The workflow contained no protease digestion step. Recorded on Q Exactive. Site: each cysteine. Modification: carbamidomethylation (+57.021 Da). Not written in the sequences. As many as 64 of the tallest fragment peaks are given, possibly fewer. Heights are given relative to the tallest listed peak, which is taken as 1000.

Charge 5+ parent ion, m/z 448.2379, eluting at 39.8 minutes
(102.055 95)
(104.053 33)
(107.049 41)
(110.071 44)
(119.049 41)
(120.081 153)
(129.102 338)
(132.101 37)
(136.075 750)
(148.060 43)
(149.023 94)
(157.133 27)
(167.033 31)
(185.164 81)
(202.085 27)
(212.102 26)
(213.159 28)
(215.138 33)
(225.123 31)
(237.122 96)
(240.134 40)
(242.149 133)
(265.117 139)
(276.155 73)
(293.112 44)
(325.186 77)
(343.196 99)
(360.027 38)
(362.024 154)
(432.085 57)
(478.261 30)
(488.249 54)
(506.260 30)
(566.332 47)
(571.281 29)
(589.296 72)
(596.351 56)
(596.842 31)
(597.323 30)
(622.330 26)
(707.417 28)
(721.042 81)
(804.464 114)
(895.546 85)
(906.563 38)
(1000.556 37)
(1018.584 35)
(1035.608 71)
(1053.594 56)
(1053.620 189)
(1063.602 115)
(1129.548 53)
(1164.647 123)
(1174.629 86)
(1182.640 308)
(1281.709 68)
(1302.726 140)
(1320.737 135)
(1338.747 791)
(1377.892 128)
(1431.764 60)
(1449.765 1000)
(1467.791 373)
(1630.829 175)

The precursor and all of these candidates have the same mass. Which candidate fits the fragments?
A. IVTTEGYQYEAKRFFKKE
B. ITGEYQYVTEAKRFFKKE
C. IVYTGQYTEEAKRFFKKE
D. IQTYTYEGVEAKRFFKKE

Candidate D. Matches among the b and y ions: 5 for A, 5 for B, 5 for C and 8 for D.

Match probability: 99%
Peak annotations: 148.06 = y1 | 276.16 = y2 | 1053.62 = y8 | 1338.75 = y11 | 1467.79 = y12 | 242.15 = b2 | 343.20 = b3 | 506.26 = b4 | 1035.61 = y8-18 | 1164.65 = y9-18 | 1320.74 = y11-18 | 225.12 = b2-17 | 325.19 = b3-18 | 488.25 = b4-18 | 589.30 = b5-18 | 478.26 = a4 | 237.12 = internal TY-28 | 265.12 = internal TY | 293.11 = internal YE | 102.06 = E immonium | 120.08 = F immonium | 136.08 = Y immonium